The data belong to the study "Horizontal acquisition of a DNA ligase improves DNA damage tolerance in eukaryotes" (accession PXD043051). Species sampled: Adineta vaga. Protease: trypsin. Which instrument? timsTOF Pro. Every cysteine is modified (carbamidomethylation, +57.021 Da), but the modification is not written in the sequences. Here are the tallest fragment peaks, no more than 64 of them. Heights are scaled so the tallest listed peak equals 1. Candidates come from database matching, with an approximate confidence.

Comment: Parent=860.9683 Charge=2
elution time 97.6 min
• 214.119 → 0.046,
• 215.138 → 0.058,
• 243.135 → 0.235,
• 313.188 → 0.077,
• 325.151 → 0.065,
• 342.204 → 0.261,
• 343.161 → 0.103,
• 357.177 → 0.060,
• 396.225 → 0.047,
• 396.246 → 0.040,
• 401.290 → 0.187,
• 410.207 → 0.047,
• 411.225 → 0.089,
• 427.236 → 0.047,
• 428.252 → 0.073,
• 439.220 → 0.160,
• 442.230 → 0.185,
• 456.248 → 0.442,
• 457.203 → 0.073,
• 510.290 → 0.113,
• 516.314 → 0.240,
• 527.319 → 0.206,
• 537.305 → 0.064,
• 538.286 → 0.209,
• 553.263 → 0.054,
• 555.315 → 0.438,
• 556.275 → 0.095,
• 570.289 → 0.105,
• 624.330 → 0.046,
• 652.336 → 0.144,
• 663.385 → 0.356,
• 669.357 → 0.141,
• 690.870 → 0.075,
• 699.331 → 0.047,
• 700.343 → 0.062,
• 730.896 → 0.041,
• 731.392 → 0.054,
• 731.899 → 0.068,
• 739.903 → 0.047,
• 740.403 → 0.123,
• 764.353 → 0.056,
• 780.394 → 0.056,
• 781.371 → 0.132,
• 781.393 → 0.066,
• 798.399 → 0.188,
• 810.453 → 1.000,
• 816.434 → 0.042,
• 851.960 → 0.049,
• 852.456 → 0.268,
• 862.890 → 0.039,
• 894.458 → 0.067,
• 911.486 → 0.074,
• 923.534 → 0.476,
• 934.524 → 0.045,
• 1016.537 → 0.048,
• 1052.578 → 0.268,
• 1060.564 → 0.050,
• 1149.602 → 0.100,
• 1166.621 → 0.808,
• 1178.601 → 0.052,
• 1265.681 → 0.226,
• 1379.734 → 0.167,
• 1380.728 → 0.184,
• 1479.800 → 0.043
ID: LQ[Deamidated]VNVNEIFFDLIR - high
Calculated mass: 1719.9196 Da
Error: +1.4 ppm
Matched intensity: 84%
Cleavages seen: 10 of 13
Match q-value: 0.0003
Observed mass: 1719.922 Da
Peak annotations:
810.453 → y6
1166.621 → y9
923.534 → y7
456.248 → b4
555.315 → b5
663.385 → y5
852.456 → precursor-17^2
1052.578 → y8
342.204 → b3
516.314 → y4
243.135 → b2
1265.681 → y10
538.286 → b5-17
527.319 → a5
798.399 → b7
401.290 → y3
442.230 → Q[Deamidated]VNV internal
1380.728 → y11+i
1379.734 → y11
439.220 → b4-17
652.336 → b6-17
669.357 → b6
781.371 → b7-17
343.161 → Q[Deamidated]VN internal
1149.602 → y9-17
313.188 → VNV internal
911.486 → b8
428.252 → a4
457.203 → NVNE internal
731.899 → y12-17^2+i
894.458 → b8-17
537.305 → b5-18
357.177 → NEI internal
215.138 → a2
780.394 → b7-18
731.392 → y12-17^2
851.960 → precursor-18^2
739.903 → y12^2
214.119 → VN internal
730.896 → y12-18^2